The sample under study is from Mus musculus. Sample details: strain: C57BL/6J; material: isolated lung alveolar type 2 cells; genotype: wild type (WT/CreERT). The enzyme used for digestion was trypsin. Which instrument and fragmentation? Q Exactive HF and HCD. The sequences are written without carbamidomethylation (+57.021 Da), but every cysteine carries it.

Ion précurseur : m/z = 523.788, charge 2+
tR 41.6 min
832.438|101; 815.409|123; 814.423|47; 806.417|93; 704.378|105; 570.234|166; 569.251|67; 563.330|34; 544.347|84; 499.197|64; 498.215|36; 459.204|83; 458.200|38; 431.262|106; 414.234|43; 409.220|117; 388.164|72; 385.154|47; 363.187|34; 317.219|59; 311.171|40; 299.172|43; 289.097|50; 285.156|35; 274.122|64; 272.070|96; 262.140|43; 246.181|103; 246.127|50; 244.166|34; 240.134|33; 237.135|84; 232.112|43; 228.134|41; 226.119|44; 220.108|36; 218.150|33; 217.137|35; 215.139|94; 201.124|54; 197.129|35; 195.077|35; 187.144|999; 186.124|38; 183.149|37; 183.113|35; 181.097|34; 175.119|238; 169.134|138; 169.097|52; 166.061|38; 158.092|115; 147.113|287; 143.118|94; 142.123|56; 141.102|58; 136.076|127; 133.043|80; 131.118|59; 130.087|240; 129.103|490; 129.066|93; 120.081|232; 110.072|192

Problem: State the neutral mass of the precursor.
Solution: The neutral mass is 1045.561 Da, from (m/z − 1.00728) × 2.

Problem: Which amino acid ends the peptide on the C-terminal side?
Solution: Lysine, written K.

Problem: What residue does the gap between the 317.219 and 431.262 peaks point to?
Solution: The gap is 114.043, which matches asparagine (N), residue mass 114.043.

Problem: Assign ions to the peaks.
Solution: 147.113 [y1] | 246.181 [y2] | 317.219 [y3] | 431.262 [y4] | 544.347 [y5] | 704.378 [y6] | 832.438 [y7] | 215.139 [b2] | 129.103 [y1-18] | 130.087 [y1-17] | 414.234 [y4-17] | 815.409 [y7-17] | 197.129 [b2-18] | 187.144 [a2] | 285.156 [NAV internal] | 299.172 [LNA internal] | 388.164 [CLN internal] | 459.204 [CLNA internal] | 133.043 [immonium C(cam)]

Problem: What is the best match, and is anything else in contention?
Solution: TLQCLNAVK
Probability: 0.99

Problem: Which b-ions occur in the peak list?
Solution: b2.

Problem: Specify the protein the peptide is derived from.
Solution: Nucleoporin NUP188 (Nup188, Q6ZQH8), residues 1430 to 1438.

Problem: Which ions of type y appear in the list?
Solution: y1, y2, y3, y4, y5, y6 and y7.

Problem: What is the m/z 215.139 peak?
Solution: The ion at m/z 215.139 is b2, corresponding to the first 2 residues (TL), charge 1+.